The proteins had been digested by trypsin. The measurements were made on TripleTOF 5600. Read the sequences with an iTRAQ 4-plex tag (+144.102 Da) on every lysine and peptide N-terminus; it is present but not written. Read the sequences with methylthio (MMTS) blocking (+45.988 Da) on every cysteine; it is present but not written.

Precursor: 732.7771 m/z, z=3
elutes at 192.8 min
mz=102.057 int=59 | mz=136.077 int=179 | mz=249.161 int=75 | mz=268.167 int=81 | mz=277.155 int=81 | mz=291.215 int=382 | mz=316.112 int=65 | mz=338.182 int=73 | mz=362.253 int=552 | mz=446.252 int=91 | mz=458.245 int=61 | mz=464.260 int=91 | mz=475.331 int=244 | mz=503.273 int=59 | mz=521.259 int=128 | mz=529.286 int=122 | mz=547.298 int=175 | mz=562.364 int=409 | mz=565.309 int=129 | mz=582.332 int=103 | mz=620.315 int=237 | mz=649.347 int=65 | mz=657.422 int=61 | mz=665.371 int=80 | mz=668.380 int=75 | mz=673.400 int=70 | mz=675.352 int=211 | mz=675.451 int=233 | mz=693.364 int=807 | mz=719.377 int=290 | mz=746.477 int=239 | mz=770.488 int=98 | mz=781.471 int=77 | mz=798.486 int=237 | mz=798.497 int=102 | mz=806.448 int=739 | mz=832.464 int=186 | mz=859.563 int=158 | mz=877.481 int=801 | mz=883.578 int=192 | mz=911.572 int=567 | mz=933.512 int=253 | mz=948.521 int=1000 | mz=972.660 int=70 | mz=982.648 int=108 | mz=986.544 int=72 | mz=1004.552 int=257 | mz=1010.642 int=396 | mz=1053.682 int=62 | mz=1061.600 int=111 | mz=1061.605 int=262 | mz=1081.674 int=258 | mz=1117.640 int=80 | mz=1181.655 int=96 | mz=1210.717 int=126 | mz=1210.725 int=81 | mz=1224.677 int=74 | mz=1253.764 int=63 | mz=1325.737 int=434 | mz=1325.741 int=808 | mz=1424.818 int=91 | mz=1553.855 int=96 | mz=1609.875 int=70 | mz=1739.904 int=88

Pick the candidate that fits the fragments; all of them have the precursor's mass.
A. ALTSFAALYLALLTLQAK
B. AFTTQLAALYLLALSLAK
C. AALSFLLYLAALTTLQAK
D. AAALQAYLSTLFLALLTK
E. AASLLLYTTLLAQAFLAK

Candidate B: AFTTQLAALYLLALSLAK. Matched b and y ions per candidate: 3 for A, 16 for B, 2 for C, 1 for D and 3 for E.

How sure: near certain, 99%
Annotation: imm. Y at 136.077, int LY at 277.155, y(1) at 291.215, y(2) at 362.253, b(3)-H2O at 446.252, b(3) at 464.260, y(3) at 475.331, b(4)-H2O at 547.298, y(4) at 562.364, b(4) at 565.309, a(5) at 665.371, b(5)-H2O at 675.352, y(5) at 675.451, b(5) at 693.364, y(6) at 746.477, b(6) at 806.448, y(7) at 859.563, b(7) at 877.481, b(8) at 948.521, y(8) at 972.660, b(9) at 1061.605, b(10) at 1224.677